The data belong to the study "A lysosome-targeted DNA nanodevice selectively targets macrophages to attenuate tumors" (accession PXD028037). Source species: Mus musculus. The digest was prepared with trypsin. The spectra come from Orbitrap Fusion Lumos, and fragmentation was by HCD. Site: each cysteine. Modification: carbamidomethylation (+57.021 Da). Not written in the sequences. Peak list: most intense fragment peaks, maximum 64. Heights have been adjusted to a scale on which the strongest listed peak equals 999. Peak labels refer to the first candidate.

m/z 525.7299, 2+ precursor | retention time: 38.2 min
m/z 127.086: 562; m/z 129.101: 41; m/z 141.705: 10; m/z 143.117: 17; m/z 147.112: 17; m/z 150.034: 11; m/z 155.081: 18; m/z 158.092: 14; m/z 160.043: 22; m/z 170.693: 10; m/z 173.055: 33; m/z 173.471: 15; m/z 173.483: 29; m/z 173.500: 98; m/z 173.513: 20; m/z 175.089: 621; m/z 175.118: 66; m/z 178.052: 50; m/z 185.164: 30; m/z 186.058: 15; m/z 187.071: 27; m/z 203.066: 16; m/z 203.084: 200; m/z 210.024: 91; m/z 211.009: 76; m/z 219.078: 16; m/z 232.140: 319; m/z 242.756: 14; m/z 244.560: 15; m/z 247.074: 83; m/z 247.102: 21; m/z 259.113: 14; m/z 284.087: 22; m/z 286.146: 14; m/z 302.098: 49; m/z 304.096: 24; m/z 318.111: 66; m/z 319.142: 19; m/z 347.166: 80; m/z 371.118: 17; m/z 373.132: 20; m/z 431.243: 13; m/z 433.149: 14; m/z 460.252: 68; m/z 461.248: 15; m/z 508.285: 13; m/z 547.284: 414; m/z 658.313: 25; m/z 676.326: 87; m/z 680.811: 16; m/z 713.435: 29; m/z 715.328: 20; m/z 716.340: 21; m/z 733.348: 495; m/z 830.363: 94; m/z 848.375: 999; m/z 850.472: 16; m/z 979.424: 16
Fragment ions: y7 (733.348), y5 (547.284), y6 (676.326), y3 (347.166), y1 (175.118), b3 (318.111), y6-H2O (658.313), int. EGGE (373.132), y7-H2O (715.328), y1-NH3 (158.092)
Hits:
1) MEGGEVTGDR - 98%
Mods: none
Theoretical neutral mass: 1049.4448 Da
Mass error: +0.5 ppm
Intensity explained: 24%
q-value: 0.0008
Organism: Mus musculus